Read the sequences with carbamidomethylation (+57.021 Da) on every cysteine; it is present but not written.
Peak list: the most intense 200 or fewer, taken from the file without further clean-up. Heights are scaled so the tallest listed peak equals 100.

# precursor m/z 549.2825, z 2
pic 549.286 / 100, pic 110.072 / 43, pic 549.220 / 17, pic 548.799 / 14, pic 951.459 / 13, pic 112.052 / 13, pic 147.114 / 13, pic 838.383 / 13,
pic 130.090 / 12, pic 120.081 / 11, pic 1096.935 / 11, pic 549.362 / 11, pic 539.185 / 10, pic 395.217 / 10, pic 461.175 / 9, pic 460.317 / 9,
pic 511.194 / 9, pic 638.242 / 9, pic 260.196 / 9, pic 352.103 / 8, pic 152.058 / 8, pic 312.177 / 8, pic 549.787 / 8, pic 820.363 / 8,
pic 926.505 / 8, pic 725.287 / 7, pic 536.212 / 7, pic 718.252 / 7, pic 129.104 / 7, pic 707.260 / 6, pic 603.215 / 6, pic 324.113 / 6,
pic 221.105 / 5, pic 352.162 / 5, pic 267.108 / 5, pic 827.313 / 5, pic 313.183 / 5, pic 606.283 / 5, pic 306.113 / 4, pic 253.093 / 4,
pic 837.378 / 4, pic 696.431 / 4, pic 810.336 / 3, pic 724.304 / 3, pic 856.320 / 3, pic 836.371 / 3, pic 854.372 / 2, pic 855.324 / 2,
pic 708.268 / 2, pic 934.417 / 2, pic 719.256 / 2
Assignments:
- imm. H, 110.07
- y1-H2O, 129.10
- y1, 147.11
- internal DH, 253.09
- y2, 260.20
- internal DHV, 352.16
- y4, 460.32
- a5, 511.19
- b5, 539.19
- precursor++, 549.29
- precursor++ isotope, 549.79
- b6, 638.24
- y6, 696.43
- b7-H2O, 707.26
- b7-H2O isotope, 708.27
- b7, 725.29
- b8-H2O, 820.36
- b8, 838.38
- y8, 926.51
- b9-NH3, 934.42
- b9, 951.46
Leading candidate: GNDDHVSIIK
Confidence in the match: 99%
Chemical formula: C46H76N14O17
Monoisotopic mass: 1096.5513 Da
Error: -0.8 ppm
Protein match: 14-3-3-like protein GF14 nu (GRF7, Q96300)
Measured neutral mass: 1096.550 Da

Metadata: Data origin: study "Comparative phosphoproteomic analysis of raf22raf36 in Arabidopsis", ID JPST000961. The sample analysed here came from Arabidopsis thaliana. The digestion used trypsin. Mass spectrometer: TripleTOF 5600.